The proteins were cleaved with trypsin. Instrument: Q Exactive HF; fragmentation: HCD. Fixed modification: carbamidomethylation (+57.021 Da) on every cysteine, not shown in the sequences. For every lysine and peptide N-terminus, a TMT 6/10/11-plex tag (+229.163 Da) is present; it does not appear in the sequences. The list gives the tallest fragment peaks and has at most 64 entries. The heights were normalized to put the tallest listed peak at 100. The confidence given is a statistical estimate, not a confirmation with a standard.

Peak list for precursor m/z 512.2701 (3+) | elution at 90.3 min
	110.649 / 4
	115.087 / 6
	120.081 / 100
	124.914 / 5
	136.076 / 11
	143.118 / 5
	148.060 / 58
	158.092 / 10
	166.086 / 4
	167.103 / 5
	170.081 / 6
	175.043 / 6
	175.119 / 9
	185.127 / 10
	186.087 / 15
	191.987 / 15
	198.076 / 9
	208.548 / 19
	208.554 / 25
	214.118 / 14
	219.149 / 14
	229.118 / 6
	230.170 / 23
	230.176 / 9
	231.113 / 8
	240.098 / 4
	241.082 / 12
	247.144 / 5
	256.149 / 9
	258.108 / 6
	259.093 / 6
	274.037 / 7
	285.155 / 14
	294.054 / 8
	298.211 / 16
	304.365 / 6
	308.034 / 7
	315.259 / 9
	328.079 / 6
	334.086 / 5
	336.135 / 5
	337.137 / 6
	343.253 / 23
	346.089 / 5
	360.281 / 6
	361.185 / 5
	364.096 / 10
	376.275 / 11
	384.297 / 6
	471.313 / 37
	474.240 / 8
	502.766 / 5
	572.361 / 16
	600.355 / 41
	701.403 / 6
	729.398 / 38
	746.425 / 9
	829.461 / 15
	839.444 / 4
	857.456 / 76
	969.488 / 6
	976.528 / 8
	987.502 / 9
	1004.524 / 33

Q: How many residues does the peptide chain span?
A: The peptide has 11 residues.

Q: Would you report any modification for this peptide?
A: No modifications to list.

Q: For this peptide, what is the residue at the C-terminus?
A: E (glutamate).

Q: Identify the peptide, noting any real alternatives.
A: LQEEQFVNAVE, 99%

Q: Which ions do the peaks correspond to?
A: Imm-F 120.081, y(1) 148.060, internal NA-CO 158.092, internal NA 186.087, internal VN 214.118, internal FV-CO 219.149, y(2)-H2O 229.118, tag ion 230.170, internal QE-H2O 240.098, internal EE-H2O 241.082, internal FV 247.144, internal QE 258.108, internal EE 259.093, internal VNA 285.155, a(1) 315.259, b(1) 343.253, internal FVN 361.185, b(2) 471.313, a(3) 572.361, b(3) 600.355, a(4) 701.403, b(4) 729.398, a(5) 829.461, b(5)-H2O 839.444, b(5) 857.456, a(6) 976.528, b(6)-NH3 987.502, b(6) 1004.524

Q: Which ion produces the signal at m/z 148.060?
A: The signal at m/z 148.060 corresponds to y(1), namely the last residue (E), charge 1+.